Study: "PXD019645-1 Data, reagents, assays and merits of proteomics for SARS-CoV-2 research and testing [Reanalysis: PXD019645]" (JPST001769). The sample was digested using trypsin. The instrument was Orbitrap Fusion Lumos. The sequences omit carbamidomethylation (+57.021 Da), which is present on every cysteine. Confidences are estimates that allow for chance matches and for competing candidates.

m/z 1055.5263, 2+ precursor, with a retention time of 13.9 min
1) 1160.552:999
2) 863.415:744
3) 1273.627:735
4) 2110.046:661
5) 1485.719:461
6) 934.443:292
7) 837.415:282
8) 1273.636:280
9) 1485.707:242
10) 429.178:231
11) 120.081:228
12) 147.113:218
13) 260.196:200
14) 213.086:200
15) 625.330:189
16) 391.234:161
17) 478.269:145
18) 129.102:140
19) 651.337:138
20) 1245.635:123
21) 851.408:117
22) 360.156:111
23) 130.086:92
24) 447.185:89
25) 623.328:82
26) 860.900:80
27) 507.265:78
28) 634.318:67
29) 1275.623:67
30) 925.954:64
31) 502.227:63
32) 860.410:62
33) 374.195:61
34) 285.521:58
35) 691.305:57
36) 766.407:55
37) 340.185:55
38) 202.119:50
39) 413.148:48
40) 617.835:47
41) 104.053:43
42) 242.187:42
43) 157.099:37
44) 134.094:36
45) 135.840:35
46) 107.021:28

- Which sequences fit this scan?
  [+42.0106]-AFPHRPDAPELPDFSMLK
Reliability: 99%

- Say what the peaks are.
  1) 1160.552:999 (b10)
2) 863.415:744 (b7)
3) 1273.627:735 (?)
4) 2110.046:661 (precursor)
5) 1485.719:461 (?)
6) 934.443:292 (b8)
7) 837.415:282 (y7)
8) 1273.636:280 (b11)
9) 1485.707:242 (b13)
10) 429.178:231 (?)
11) 120.081:228 (immonium F)
12) 147.113:218 (y1)
13) 260.196:200 (y2)
14) 213.086:200 (int PD)
15) 625.330:189 (y5)
16) 391.234:161 (y3)
17) 478.269:145 (y4)
18) 129.102:140 (y1-H2O)
19) 651.337:138 (b5)
20) 1245.635:123 (a11)
21) 851.408:117 (b15-H2O++)
22) 360.156:111 (int PDF)
23) 130.086:92 (y1-NH3)
24) 447.185:89 (int PDFS)
25) 623.328:82 (?)
26) 860.900:80 (?)
27) 507.265:78 (?)
28) 634.318:67 (b5-NH3)
29) 1275.623:67 (?)
30) 925.954:64 (?)
31) 502.227:63 (?)
32) 860.410:62 (b15++)
33) 374.195:61 (?)
34) 285.521:58 (?)
35) 691.305:57 (?)
36) 766.407:55 (?)
37) 340.185:55 (int PEL)
38) 202.119:50 (?)
39) 413.148:48 (?)
40) 617.835:47 (?)
41) 104.053:43 (immonium M)
42) 242.187:42 (y2-H2O)
43) 157.099:37 (?)
44) 134.094:36 (?)
45) 135.840:35 (?)
46) 107.021:28 (?)

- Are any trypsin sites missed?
  The peptide contains none.

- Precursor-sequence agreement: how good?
  The mass error is +1.3 ppm, as the calculated m/z is 1055.5249.

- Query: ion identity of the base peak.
  The signal at m/z 1160.552 is annotated b10: the first 10 residues (AFPHRPDAPE), charge 1+.

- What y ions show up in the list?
  y1, y2, y3, y4, y5 and y7.